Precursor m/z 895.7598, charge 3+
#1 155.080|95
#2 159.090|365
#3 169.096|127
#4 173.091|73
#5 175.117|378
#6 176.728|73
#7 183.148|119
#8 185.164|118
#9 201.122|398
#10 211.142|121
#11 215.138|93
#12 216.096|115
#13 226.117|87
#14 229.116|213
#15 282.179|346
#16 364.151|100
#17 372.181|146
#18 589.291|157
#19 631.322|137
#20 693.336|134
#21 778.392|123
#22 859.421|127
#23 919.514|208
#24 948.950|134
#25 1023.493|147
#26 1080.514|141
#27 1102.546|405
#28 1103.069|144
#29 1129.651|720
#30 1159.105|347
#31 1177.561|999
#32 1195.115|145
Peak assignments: internal PG at 155.080 | immonium W at 159.090 | y1 at 175.117 | a2 at 201.122 | internal GAS at 216.096 | internal QP at 226.117 | b2 at 229.116 | y11 2+ at 589.291 | y5 at 631.322 | y6 at 778.392 | y9 at 1023.493 | y10 at 1080.514 | y11 at 1177.561
Putative IDs:
1) DIIFENAYEWVQPGASSFGVNWR 0.90
Modified residues: none
Elemental formula: C125H173N31O36
Theoretical neutral mass: 2684.2660 Da
Error: -3.1 ppm
Share of listed intensity explained: 48%
Cleavages seen: 7 of 22
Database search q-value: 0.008
Neutral mass: 2684.258 Da
Residues whose order the peaks leave open: D1-I2, I3-Q12, A15-S17, G19-W22

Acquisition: Digestion protease: trypsin. Instrument for these spectra: Q Exactive.